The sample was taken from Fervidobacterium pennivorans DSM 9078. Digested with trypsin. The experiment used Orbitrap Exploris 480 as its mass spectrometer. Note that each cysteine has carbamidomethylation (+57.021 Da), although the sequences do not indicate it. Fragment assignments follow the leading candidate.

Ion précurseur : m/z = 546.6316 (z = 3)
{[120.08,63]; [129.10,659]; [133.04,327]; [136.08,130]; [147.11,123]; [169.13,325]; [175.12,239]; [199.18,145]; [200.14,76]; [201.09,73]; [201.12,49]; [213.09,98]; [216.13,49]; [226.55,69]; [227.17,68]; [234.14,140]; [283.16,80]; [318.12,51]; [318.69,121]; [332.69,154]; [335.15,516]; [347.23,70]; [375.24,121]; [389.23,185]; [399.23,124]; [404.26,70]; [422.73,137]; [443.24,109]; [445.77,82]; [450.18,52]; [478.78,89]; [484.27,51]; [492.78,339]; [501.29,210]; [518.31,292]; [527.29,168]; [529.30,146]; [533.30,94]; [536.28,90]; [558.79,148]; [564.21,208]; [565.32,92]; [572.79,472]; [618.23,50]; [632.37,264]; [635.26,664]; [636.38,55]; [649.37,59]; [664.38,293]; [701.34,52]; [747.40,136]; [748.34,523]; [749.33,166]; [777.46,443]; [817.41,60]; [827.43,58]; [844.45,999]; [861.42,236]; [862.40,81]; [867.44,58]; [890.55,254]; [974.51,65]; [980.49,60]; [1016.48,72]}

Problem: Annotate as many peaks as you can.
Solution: {"y1": 175.12, "y2": 335.15, "y3": 450.18, "y5": 635.26, "y6": 748.34, "y7": 861.42, "y8": 974.51, "b5^2": 283.16, "b6": 664.38, "b6^2": 332.69, "b7": 777.46, "b7^2": 389.23, "b8": 890.55, "b8^2": 445.77, "y2-NH3": 318.12, "y5-NH3": 618.23, "a6": 636.38, "immonium C(cam)": 133.04}

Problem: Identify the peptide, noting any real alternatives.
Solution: KLGHEVIIIANDCR, probability 0.99

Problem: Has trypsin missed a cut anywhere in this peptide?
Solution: 1, on the C-terminal side of K1.

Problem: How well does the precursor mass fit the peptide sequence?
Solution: By calculation the m/z is 546.6312, which means an error of +0.6 ppm.